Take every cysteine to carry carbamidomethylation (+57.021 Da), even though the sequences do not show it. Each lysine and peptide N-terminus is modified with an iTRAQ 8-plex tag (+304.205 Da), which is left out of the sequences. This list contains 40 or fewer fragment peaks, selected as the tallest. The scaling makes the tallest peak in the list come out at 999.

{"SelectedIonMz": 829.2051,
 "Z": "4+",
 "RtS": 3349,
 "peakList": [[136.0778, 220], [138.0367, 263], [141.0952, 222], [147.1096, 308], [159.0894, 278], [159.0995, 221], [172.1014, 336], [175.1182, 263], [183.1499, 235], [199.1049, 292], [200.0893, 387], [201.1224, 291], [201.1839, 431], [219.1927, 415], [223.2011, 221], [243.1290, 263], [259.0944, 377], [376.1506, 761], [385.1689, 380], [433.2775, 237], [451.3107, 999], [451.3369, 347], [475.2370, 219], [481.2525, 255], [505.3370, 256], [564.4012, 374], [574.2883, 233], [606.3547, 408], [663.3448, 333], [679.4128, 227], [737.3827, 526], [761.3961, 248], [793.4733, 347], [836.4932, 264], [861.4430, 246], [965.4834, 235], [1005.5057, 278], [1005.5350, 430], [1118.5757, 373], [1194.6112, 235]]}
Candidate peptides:
1. PGFMVEGATLETVTPIPYDVVNDLK (fairly confident, 90%)
Molecular formula: C137[13C]14H241N33[15N]2O45S; Monoisotopic mass: 3312.7777 Da; Mass error: +4.1 ppm; Explained intensity: 27%; Cleavages seen: 5 of 24; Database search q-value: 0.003; Neutral mass: 3312.791 Da; Stretches of unproven order: P1-F3, M4-T9, L10-V21, N22-D23
Matched peaks: 136.08 = Y immonium, 376.15 = internal PYD, 451.31 = y1, 564.40 = y2, 574.29 = internal PYDVV, 606.35 = b3, 793.47 = y4, 1194.61 = b9

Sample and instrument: Material from Arachis hypogaea was analysed. Sample details: run type: fraction series; material: shell; extract: high-pH reversed-phase peptide fraction; itraq channels: mixed treatment conditions. Cleavage enzyme: trypsin. Data were collected on TripleTOF 5600.